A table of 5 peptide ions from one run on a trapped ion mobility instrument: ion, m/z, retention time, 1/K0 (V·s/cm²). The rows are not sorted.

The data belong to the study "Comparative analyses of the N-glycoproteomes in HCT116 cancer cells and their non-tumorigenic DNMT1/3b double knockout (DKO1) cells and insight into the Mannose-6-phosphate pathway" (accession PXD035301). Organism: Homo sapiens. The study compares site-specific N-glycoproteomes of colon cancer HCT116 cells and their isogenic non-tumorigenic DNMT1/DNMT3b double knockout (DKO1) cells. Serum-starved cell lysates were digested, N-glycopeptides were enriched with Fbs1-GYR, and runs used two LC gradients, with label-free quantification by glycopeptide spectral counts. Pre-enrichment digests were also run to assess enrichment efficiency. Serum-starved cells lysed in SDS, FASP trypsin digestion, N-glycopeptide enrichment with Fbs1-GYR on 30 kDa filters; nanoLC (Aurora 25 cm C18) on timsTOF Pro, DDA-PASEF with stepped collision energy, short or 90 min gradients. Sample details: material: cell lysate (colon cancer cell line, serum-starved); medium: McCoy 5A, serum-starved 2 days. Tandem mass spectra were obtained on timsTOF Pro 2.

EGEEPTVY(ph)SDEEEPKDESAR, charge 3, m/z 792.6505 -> 1/K0 0.910, RT 18.7 min
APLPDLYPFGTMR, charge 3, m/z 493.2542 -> 1/K0 0.848, RT 43.0 min
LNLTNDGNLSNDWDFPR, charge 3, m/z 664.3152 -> 1/K0 0.888, RT 39.9 min
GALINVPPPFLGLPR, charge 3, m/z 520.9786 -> 1/K0 0.753, RT 49.5 min
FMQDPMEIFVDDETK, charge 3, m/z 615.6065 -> 1/K0 0.892, RT 46.0 min